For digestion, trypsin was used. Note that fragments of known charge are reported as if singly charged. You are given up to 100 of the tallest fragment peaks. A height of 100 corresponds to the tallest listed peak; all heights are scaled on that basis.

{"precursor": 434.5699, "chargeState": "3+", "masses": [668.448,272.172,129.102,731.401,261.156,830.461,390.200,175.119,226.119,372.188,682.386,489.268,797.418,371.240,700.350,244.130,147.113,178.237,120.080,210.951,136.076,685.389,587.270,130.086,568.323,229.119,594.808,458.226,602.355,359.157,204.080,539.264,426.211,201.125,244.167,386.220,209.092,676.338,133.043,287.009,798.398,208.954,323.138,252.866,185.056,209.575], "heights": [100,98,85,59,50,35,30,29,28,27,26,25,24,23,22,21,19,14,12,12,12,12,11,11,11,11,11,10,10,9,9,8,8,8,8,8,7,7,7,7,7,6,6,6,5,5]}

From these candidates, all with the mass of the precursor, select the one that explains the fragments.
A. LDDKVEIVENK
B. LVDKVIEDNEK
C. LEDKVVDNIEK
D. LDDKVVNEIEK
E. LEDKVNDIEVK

A, which is LDDKVEIVENK. For the b and y ions, the match counts are 10 for A, 3 for B, 2 for C, 5 for D and 2 for E.

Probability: 0.99
Assignments: {"y1": 147.113, "y2": 261.156, "y3": 390.200, "y4": 489.268, "y5": 602.355, "y6": 731.401, "y7": 830.461, "y10 2+": 594.808, "b2": 229.119, "b6": 700.350, "y1-H2O": 129.102, "y1-NH3": 130.086, "y2-NH3": 244.130, "y3-H2O": 372.188, "a2": 201.125, "int. DDK": 359.157, "int. DDKV": 458.226}